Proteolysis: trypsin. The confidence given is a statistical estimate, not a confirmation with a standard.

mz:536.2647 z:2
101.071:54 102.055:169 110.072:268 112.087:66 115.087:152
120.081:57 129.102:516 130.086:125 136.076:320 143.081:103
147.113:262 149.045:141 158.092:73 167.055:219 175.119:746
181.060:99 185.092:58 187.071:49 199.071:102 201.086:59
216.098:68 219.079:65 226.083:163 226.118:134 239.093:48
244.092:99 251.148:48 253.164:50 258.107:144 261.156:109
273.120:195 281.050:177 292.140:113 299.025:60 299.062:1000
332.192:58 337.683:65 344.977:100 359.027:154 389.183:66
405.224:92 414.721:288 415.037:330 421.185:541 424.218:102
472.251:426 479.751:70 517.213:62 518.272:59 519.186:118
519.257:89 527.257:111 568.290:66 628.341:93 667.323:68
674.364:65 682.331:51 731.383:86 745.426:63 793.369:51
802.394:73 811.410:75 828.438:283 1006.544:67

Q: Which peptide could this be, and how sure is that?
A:
* ENPGHIYNK (confidence 0.99)

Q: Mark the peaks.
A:
147.11	y1
261.16	y2
424.22	y3
674.36	y5
337.68	y5(2+)
731.38	y6
828.44	y7
414.72	y7(2+)
244.09	b2
129.10	y1-18
130.09	y1-17
811.41	y7-17
226.08	b2-18
517.21	b5-18
793.37	b7-18
102.06	a1
216.10	a2
527.26	prec-18(2+)
292.14	int(PGH)
405.22	int(PGHI)
568.29	int(PGHIY)
682.33	int(PGHIYN)
110.07	Imm-H
136.08	Imm-Y

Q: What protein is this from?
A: Transmembrane protein 9B (Tmem9b, Q9JJR8), residues 52 to 60.

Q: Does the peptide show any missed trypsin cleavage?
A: None were missed.

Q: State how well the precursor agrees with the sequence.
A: The error is +0.3 ppm, given a calculated m/z of 536.2645.

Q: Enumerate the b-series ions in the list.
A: b2.